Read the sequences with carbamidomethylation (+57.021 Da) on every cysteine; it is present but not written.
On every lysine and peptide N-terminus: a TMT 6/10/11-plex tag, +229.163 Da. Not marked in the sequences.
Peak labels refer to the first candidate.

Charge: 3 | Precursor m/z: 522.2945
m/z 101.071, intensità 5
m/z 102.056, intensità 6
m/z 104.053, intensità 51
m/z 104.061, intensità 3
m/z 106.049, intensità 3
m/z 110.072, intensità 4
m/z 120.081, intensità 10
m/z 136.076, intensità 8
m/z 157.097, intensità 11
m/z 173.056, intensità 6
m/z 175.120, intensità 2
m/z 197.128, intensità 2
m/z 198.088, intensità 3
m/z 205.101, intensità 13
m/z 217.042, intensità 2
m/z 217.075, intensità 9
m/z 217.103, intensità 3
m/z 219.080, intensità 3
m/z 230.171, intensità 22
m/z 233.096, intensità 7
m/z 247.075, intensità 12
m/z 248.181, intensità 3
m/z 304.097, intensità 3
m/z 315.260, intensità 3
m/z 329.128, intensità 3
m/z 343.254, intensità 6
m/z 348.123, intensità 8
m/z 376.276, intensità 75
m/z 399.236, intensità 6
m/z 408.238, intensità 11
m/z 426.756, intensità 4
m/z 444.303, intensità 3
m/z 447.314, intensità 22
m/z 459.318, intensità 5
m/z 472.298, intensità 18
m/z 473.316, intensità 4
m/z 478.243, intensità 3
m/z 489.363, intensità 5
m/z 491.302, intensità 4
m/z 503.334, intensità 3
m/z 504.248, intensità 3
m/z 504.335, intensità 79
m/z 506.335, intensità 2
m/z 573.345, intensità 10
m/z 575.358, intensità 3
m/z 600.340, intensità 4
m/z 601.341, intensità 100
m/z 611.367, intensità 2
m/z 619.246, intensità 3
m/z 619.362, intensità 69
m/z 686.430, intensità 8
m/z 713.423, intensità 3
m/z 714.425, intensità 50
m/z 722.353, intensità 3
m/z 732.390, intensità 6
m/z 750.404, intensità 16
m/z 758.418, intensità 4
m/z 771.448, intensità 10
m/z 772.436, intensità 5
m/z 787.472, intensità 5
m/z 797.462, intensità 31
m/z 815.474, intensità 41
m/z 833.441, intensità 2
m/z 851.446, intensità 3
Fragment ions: 376.276 is y1+ +K, 447.314 is y2+ +A, 504.335 is y3+ +G, 619.362 is y4+ +D, 750.404 is y5+ +M, 851.446 is y6+ +T, 343.254 is b1+ +L, 472.298 is b2+ +E, 601.341 is b3+ +E, 714.425 is b4+ +I, 815.474 is b5+ +T, 732.390 is y5-H2O+, 833.441 is y6-H2O+, 797.462 is b5-H2O+, 315.260 is a1+, 444.303 is a2+, 573.345 is a3+, 686.430 is a4+, 787.472 is a5+, 173.056 is internal DG, 205.101 is internal TM-CO, 219.080 is internal MD-CO, 233.096 is internal TM, 247.075 is internal MD, 304.097 is internal MDG, 348.123 is internal TMD, 102.056 is immonium E, 104.053 is immonium M, 230.171 is whole tag
First choice: LEEITMDGAK - 99%
Modifications: only the fixed ones
Calculated monoisotopic mass: 1563.8584 Da
Mass error: +2.1 ppm
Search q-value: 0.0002
Measured neutral mass: 1563.862 Da
Residues the ladder does not order: none

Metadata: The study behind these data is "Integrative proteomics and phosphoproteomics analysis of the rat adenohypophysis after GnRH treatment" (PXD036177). Sample origin: Rattus norvegicus. The sample: material: adenohypophysis; multiplexed conditions: negative control and GnRH (gonadorelin) treated. Digestion protease: trypsin. Setup: Q Exactive HF, HCD.